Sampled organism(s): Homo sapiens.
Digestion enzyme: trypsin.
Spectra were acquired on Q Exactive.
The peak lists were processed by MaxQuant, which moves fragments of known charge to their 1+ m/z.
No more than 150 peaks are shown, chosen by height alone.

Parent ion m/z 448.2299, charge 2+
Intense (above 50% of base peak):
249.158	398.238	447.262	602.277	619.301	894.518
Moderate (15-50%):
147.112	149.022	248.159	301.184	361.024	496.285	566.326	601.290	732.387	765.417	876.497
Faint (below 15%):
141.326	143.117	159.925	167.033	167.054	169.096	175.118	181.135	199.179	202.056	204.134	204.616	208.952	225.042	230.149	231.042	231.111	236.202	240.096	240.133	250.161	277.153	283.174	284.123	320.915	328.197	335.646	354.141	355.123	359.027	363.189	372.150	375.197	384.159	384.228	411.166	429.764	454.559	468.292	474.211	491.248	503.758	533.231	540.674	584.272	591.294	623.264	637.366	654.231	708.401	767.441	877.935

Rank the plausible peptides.
YIQQDTK (confidence 99%)

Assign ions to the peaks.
{"147.112": "y1", "230.149": "y2-18", "248.159": "y2", "249.158": "a2", "250.161": "a2 M+1", "277.153": "b2", "363.189": "y3", "372.150": "QQD internal", "474.211": "y4-17", "491.248": "y4", "601.290": "y5-18", "602.277": "y5-17", "619.301": "y5", "732.387": "y6"}

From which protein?
Annexin A2 (ANXA2, P07355), residues 318 to 324; the same sequence is also encoded elsewhere (other genes: 1).

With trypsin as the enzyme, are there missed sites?
Missed sites: 0.

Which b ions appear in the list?
b2.

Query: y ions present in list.
y1, y2, y3, y4, y5 and y6.